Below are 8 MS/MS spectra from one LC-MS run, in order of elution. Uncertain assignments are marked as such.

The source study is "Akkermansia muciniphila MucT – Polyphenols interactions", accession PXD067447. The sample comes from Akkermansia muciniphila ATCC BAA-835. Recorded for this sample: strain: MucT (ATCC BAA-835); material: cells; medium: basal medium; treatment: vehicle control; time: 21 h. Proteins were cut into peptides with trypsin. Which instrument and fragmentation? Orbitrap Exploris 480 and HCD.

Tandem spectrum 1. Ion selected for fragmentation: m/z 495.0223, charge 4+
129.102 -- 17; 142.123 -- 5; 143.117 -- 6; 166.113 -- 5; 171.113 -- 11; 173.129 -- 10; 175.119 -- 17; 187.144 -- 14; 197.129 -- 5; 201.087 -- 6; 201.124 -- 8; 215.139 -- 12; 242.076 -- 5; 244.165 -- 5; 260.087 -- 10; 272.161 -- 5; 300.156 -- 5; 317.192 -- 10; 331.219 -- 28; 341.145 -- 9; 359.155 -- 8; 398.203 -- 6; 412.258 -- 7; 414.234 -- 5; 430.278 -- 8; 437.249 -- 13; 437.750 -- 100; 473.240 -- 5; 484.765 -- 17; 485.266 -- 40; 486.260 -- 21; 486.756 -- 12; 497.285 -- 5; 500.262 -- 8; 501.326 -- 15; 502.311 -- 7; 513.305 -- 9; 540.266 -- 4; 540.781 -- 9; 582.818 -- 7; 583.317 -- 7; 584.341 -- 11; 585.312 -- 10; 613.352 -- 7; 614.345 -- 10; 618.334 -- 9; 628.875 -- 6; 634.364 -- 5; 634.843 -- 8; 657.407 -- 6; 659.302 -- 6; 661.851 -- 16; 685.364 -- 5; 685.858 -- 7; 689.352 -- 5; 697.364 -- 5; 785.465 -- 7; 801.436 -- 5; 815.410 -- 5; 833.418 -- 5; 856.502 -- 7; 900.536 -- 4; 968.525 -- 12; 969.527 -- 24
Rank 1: DKGIVAASAGNHAQGVALAAR (0.99)
Ions assigned:
175.119,y1
317.192,y3
398.203,b13 3+
414.234,b4
430.278,y4
497.285,y10 2+
513.305,b5
582.818,y12 2+
583.317,y12 2+ isotope
584.341,b6
618.334,y13 2+
657.407,y7
661.851,y14 2+
689.352,b15 2+
697.364,y15 2+
785.465,y8
856.502,y9

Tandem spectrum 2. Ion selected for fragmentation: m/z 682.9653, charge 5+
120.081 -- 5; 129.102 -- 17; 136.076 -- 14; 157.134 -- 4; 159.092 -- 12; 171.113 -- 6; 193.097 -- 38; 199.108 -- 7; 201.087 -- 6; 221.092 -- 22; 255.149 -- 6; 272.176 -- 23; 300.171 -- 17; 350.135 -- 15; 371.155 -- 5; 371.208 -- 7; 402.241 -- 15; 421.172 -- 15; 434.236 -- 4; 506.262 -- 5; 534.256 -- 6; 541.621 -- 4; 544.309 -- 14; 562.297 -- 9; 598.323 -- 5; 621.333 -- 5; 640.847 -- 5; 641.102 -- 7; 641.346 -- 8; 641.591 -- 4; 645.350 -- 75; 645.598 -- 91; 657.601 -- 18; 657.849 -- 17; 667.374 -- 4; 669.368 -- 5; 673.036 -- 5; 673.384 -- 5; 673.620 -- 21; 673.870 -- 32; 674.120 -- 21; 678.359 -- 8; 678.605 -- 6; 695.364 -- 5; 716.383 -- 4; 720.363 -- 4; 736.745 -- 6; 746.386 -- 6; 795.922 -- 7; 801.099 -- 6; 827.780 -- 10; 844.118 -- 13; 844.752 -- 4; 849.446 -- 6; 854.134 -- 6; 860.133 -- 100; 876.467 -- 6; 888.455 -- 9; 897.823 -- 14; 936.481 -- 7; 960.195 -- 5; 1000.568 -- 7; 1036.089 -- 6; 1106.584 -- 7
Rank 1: GYEALWLPGTDHAGIATQVRVEKDLKQTTGR (0.90)
Ions assigned:
136.076,Imm-Y
159.092,Imm-W
193.097,a2
221.092,b2
350.135,b3
371.155,internal PGTD
371.208,internal ALW
402.241,y7 2+
421.172,b4
434.236,y4
506.262,a5
534.256,b5
562.297,y5
667.374,y18 3+
736.745,y20 3+
827.780,y23 3+
860.133,y24 3+
897.823,y25 3+
1000.568,y18 2+
1036.089,y19 2+

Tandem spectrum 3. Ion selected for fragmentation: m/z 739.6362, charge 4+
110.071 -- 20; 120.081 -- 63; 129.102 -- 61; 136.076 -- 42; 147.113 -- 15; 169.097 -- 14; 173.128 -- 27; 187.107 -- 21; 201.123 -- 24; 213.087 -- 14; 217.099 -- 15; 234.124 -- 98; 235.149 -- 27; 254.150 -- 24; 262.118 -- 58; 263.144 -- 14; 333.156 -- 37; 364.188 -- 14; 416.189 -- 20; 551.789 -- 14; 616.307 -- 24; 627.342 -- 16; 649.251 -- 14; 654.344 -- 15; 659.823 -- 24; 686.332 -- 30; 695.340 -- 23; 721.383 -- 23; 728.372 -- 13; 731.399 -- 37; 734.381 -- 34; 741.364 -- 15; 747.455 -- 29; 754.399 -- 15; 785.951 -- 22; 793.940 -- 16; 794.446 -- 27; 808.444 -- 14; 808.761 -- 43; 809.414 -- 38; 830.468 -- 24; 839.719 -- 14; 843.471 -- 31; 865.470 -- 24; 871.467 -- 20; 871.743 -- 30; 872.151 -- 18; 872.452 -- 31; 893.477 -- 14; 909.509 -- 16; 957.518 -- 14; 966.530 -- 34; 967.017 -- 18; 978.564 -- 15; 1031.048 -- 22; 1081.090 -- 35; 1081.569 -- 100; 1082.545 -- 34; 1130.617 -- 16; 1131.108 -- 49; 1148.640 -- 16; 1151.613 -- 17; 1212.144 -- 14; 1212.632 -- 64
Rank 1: NFATVYVTENMVGHKLGEFAPTRVFK (0.90)
Ions assigned:
110.071,Imm-H
120.081,Imm-F
129.102,y1-H2O
136.076,Imm-Y
147.113,y1
234.124,a2
262.118,b2
333.156,b3
364.188,internal TVY
416.189,b4-H2O
747.455,y6
793.940,y14 2+
794.446,y14 2+ isotope
843.471,y15 2+
957.518,y17-NH3 2+
1130.617,y20 2+
1151.613,y10
1212.144,y21 2+

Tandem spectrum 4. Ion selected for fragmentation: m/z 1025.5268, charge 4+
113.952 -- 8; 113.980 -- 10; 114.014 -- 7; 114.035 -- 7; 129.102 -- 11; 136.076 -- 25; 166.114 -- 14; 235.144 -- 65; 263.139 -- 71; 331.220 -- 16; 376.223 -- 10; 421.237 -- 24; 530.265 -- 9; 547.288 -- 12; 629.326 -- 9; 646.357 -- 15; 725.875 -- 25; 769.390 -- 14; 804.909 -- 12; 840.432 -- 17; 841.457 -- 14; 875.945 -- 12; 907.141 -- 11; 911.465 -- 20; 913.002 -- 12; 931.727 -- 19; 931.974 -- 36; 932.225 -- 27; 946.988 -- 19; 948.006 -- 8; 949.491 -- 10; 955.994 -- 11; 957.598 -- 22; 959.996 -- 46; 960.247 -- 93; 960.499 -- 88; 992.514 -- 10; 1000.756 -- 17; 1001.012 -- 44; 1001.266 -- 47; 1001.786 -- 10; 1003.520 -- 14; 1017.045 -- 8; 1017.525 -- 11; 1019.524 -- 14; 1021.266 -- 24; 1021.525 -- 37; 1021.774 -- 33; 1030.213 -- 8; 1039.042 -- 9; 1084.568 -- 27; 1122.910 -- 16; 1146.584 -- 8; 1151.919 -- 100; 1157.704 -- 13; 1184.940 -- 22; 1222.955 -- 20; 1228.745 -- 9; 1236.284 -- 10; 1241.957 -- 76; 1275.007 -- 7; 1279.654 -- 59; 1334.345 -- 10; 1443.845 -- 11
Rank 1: VYLGNVSDYLEKVEREQALAAAAASPPSGAAEPGAGLDRR (0.99)
Ions assigned:
136.076,Imm-Y
166.114,y2 2+
235.144,a2
263.139,b2
331.220,y2
376.223,b3
421.237,y8 2+
530.265,b5-NH3
547.288,b5
629.326,b6-NH3
646.357,b6
725.875,y15 2+
769.390,y16 2+
804.909,y17 2+
840.432,y18 2+
841.457,y8
875.945,y19 2+
911.465,y20 2+
931.727,y37 4+
931.974,y37 4+ isotope
932.225,y37 4+ 2nd isotope
946.988,y21 2+
959.996,y38 4+
960.247,y38 4+ isotope
960.499,y38 4+ 2nd isotope
992.514,y30 3+
1000.756,y39 4+
1001.012,y39 4+ isotope
1001.266,y39 4+ 2nd isotope
1003.520,y22 2+
1021.266,parent-NH3 4+
1021.525,parent-NH3 4+ isotope
1021.774,parent-NH3 4+ 2nd isotope
1030.213,y31 3+
1039.042,y23 2+
1084.568,y32 3+
1122.910,y33 3+
1151.919,y34 3+
1184.940,y35 3+
1222.955,y36 3+
1241.957,y37 3+
1279.654,y38 3+

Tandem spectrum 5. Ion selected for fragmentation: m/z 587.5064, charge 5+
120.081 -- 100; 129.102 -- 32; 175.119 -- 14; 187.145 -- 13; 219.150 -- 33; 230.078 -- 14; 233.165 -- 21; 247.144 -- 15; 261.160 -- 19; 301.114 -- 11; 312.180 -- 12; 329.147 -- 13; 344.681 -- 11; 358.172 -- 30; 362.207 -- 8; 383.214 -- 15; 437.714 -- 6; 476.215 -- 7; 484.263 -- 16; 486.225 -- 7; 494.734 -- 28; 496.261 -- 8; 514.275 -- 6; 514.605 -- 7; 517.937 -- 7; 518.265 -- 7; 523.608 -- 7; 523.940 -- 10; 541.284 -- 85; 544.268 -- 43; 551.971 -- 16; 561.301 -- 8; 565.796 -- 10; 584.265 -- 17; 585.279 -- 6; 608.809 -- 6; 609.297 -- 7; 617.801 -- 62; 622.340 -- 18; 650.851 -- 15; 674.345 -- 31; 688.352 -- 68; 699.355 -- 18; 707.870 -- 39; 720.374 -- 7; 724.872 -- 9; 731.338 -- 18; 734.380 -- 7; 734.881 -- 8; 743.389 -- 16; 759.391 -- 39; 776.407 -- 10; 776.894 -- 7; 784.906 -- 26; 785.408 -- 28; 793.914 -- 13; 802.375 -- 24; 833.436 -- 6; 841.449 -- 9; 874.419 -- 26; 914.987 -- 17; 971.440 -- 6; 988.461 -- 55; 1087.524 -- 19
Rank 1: KNDPEFAKSLLGNATLFVNDAFGTAHR (0.99)
Ions assigned:
120.081,Imm-F
175.119,y1
219.150,internal FV-CO
230.078,internal ND
233.165,internal LF-CO
247.144,internal FV
261.160,internal LF
301.114,internal NDA
312.180,y2
329.147,internal VND
344.681,y6 2+
358.172,b3
362.207,internal TLF
383.214,y3
437.714,y8 2+
476.215,internal FVND
484.263,y4
486.225,y9-NH3 2+
494.734,y9 2+
541.284,y5
544.268,y10 2+
565.796,b10 2+
584.265,b5
617.801,y11 2+
622.340,b11 2+
650.851,b12 2+
674.345,y12 2+
688.352,y6
699.355,b13-NH3 2+
707.870,b13 2+
724.872,y13 2+
731.338,b6
734.380,b14-H2O 2+
734.881,b14-NH3 2+
743.389,b14 2+
759.391,y7
784.906,b15-H2O 2+
785.408,b15-NH3 2+
793.914,b15 2+
802.375,b7
841.449,b16-H2O 2+
874.419,y8
914.987,b17-H2O 2+
971.440,y9-NH3
988.461,y9
1087.524,y10

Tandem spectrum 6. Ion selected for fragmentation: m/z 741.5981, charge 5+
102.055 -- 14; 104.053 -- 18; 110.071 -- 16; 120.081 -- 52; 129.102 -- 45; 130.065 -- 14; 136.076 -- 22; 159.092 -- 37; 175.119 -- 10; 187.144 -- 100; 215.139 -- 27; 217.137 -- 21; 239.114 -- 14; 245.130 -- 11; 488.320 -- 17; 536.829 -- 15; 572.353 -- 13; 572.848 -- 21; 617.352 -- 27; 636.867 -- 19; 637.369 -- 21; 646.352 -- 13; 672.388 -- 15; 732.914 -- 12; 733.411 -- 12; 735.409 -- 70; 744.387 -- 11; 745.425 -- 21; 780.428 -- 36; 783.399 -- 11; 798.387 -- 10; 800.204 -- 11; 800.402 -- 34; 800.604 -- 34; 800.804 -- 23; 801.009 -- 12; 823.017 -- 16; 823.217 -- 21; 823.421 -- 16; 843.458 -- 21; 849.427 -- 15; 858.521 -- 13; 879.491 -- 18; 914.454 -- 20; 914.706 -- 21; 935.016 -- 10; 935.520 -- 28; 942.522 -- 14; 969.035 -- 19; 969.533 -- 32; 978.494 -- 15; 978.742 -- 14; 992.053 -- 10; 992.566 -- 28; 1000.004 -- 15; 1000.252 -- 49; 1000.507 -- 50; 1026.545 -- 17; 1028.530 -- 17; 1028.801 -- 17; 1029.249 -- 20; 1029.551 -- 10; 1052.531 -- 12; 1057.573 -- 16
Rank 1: TLDGFSGSSVNIDKEISFTLKPFEVLVYEGGKVK (0.90)
Ions assigned:
102.055,Imm-E
120.081,Imm-F
129.102,y1-H2O
136.076,Imm-Y
187.144,a2
215.139,b2
488.320,y5
617.352,y6
732.914,y13 2+
733.411,y13 2+ isotope
780.428,y7
823.421,b16-H2O 2+
879.491,y8
969.035,y17-NH3 2+
969.533,y17-NH3 2+ isotope
992.566,y9
1000.004,b19 2+
1057.573,y29 3+

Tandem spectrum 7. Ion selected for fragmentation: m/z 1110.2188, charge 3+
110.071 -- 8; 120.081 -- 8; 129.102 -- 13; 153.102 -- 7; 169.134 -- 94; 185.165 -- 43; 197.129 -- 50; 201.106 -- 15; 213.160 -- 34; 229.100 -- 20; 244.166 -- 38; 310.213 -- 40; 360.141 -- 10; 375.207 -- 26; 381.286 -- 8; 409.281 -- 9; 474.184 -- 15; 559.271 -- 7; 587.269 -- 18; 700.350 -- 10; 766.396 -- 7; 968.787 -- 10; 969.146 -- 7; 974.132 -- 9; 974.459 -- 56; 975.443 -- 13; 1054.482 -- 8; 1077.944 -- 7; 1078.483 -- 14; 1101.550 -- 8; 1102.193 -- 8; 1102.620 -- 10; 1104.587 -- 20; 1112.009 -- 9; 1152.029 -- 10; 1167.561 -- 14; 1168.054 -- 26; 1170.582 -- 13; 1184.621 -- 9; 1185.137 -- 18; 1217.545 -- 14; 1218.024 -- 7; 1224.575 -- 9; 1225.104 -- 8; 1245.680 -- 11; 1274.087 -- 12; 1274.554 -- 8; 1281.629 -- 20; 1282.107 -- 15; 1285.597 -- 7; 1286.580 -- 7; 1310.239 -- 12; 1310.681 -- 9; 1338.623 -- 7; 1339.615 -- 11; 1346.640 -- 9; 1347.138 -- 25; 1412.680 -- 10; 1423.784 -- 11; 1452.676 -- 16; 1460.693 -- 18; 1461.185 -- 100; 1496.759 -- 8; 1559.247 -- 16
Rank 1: VLPVPMMNIINGGAHSDSPIDFQEFMIMPK (0.90)
Ions assigned:
110.071,Imm-H
120.081,Imm-F
129.102,y1-H2O
185.165,a2
213.160,b2
244.166,y2
310.213,b3
360.141,internal PMM
375.207,y3
381.286,a4
409.281,b4
474.184,internal PMMN
587.269,internal PMMNI
700.350,internal PMMNII
766.396,y6
1167.561,y21 2+
1168.054,y21 2+ isotope
1170.582,y9
1282.107,b24 2+
1285.597,y10
1346.640,y24 2+
1347.138,b25-NH3 2+
1412.680,b26-NH3 2+
1460.693,y26 2+

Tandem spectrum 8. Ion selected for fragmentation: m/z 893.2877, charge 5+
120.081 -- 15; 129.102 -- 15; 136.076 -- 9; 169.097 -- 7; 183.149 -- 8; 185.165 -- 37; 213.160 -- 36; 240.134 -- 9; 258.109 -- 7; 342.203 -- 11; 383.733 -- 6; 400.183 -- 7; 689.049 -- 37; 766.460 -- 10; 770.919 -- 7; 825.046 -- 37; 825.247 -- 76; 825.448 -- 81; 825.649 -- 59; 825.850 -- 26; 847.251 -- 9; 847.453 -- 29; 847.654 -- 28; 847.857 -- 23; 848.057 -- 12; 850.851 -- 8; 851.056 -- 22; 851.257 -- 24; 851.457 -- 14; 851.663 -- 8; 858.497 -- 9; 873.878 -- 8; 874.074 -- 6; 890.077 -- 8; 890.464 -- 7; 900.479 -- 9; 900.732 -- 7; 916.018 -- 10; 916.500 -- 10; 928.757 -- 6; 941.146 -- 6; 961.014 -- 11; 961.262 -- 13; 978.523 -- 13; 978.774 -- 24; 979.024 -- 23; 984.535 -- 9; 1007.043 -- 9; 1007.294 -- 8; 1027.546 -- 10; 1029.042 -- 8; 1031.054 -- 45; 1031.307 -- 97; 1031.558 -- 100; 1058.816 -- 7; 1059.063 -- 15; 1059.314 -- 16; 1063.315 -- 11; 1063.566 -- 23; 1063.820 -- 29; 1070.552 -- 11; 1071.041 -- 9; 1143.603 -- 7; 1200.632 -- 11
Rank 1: VLEPLAELFKDEVRELGASMGIPHDILWRHPFPGPGLAVR (0.60)
Ions assigned:
120.081,Imm-F
185.165,a2
213.160,b2
342.203,b3
383.733,y8 2+
689.049,y18 3+
766.460,y8
825.046,y37 5+
825.247,y37 5+ isotope
825.448,y37 5+ 2nd isotope
825.649,y37 5+ 3rd isotope
850.851,y38 5+
851.056,y38 5+ isotope
851.257,y38 5+ 2nd isotope
851.457,y38 5+ 3rd isotope
858.497,y15 2+
916.018,y16 2+
984.535,y17 2+